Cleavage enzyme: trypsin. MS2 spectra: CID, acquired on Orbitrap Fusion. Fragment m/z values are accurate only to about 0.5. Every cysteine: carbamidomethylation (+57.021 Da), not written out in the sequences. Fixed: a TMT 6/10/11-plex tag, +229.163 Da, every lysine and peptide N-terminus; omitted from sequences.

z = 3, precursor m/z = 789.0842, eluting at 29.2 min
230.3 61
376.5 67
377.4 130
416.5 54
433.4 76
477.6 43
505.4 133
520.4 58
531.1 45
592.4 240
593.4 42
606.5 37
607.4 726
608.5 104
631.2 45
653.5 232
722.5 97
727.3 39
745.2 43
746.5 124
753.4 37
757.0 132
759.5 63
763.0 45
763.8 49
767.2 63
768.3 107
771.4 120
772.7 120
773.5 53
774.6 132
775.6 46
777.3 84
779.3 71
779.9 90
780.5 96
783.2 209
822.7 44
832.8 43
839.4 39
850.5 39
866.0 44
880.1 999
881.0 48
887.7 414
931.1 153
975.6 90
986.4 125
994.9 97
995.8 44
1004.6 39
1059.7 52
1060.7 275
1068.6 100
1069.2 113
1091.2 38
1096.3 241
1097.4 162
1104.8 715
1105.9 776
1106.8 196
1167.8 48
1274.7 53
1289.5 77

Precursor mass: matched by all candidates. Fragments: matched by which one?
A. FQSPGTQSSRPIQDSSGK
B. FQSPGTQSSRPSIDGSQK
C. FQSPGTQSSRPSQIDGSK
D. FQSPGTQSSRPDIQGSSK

A; FQSPGTQSSRPIQDSSGK. Matching b and y ions: 22 for A, 18 for B, 19 for C and 18 for D.

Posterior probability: 99%
Annotated peaks:
376.5: y1
433.4: y2
520.4: y3
607.4: y4
722.5: y5
850.5: y6
1060.7: y8
531.1: y8 2+
887.7: y15 2+
931.1: y16 2+
377.4: b1
505.4: b2
592.4: b3
746.5: b5
975.6: b7
653.5: b10 2+
822.7: b13 2+
880.1: b14 2+
416.5: y2-NH3
783.2: precursor-H2O 3+
593.4: b3 13C
608.5: y4 13C